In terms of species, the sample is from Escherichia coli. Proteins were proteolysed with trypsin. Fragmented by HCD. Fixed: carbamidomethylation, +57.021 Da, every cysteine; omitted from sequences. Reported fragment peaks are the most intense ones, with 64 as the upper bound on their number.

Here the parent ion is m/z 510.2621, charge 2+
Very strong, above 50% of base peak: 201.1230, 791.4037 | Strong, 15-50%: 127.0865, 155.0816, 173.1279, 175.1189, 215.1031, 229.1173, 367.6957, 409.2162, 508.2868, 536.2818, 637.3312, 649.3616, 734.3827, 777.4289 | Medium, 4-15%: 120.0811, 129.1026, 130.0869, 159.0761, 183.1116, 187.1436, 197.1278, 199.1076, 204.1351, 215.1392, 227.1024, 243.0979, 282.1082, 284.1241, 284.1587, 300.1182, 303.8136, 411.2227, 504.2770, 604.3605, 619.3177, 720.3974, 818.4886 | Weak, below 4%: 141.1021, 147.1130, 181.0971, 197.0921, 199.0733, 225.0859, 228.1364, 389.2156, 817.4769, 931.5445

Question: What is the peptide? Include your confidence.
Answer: DLGPEVSFR
ID confidence: 0.99

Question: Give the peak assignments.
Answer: 175.1189 y1; 409.2162 y3; 508.2868 y4; 637.3312 y5; 734.3827 y6; 367.6957 y6++; 791.4037 y7; 229.1173 b2; 619.3177 y5-H2O; 201.1230 a2; 127.0865 internal GP-CO; 155.0816 internal GP; 199.1076 internal PE-CO; 227.1024 internal PE; 284.1241 internal GPE; 120.0811 immonium F

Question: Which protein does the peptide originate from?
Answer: Probable anaerobic dimethyl sulfoxide reductase chain YnfG (ynfG, P0AAJ1), residues 29 to 37.

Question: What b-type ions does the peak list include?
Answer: b2.

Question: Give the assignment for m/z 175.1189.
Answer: The ion observed at m/z 175.1189 is y1. It represents the last residue (R), charge 1+.